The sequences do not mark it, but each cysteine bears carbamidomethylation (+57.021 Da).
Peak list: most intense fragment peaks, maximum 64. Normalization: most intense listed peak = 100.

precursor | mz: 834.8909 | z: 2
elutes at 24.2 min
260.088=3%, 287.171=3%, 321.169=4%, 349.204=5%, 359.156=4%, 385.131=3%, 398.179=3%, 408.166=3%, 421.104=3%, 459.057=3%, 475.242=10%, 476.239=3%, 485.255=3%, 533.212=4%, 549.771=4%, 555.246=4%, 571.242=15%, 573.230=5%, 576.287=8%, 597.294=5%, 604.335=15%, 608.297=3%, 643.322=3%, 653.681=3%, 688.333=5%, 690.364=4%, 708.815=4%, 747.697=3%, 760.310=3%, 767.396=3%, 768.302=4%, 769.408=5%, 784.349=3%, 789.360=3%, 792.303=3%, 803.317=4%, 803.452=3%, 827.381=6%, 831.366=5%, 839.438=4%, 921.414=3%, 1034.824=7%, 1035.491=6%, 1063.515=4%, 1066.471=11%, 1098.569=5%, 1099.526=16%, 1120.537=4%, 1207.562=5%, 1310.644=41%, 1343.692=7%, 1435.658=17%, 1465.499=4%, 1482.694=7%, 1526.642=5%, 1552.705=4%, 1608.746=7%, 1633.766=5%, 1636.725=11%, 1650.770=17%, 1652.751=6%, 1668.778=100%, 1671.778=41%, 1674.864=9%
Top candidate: VSGDPDPYAYPASTTK [high, 85%]
Mods: none
Elemental formula: C74H109N17O27
Monoisotopic mass: 1667.7679 Da
Precursor error: -0.4 ppm
Matched intensity: 40%
Bond coverage: 7 of 15
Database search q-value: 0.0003
Observed mass: 1667.767 Da
Termini: one end was not made by the enzyme
Peak annotations: 349.20 -> y3 | 359.16 -> b4 | 549.77 -> y10++ | 571.24 -> b6 | 604.34 -> y6 | 767.40 -> y7 | 831.37 -> b8 | 1098.57 -> y10 | 1310.64 -> y12 | 1482.69 -> y14 | 1552.71 -> y15-NH3 | 1668.78 -> parent

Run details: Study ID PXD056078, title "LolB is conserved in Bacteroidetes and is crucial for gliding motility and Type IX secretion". Organism(s): Flavobacterium johnsoniae. Cleaved with trypsin. Which instrument? timsTOF Pro.